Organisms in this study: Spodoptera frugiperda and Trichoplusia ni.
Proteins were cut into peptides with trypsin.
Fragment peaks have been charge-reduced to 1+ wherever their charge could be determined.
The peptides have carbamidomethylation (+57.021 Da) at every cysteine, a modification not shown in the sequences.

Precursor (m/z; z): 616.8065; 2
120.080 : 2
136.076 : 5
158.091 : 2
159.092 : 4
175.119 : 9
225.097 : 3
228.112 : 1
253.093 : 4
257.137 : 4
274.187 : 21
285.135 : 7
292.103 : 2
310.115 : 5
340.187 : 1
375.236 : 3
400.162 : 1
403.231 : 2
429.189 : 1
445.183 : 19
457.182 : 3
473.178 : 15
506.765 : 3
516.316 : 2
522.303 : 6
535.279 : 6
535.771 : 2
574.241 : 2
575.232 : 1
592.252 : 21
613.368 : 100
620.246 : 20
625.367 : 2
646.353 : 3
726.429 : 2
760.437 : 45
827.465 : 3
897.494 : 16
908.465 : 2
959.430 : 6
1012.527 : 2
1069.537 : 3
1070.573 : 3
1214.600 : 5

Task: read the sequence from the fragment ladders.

The precursor at m/z 616.8065, charge 2+, has a neutral mass of 1231.598 Da.

y ions: C-terminus first, starting mass water plus a proton (19.018):
y1 175.119: +156.101 = R
y2 274.187: +99.068 = V
y3 403.231: +129.044 = E
y4 516.316: +113.085 = L/I
y5 613.368: +97.052 = P
y6 760.437: +147.069 = F
y7 897.494: +137.057 = H
y8 1012.527: +115.033 = D
y9 1069.537: +57.010 = G
Spacing between the final y ion and MH+: 163.07 = Y

Stepping through the b ions from the N-terminus, beginning from a proton (1.007):
b 473.178: +472.171 = an unresolved gap
b 620.246: +147.068 = F
b 959.430: +339.184 = an unresolved gap
MH+ less water exceeds the last b ion by 255.17, corresponding to possibly R + V

The match is YGDHFPIEVR (calculated mass 1231.599 Da). Telling L from I takes more than these masses.

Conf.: high, 99%
Ions assigned:
613.368	y_5
760.437	y_6
592.252	a_5
274.187	y_2
620.246	b_5
445.183	a_4
897.494	y_7
473.178	b_4
175.119	y_1
285.135	internal HF
959.430	b_8
535.279	y_9^2
136.076	imm(Y)
310.115	internal GDH
253.093	internal DH
457.182	internal GDHF
1069.537	y_9
225.097	internal DH-28
506.765	y_8^2
403.231	y_3
120.080	imm(F)
516.316	y_4
158.091	y_1-17
1012.527	y_8
400.162	internal DHF
340.187	internal PIE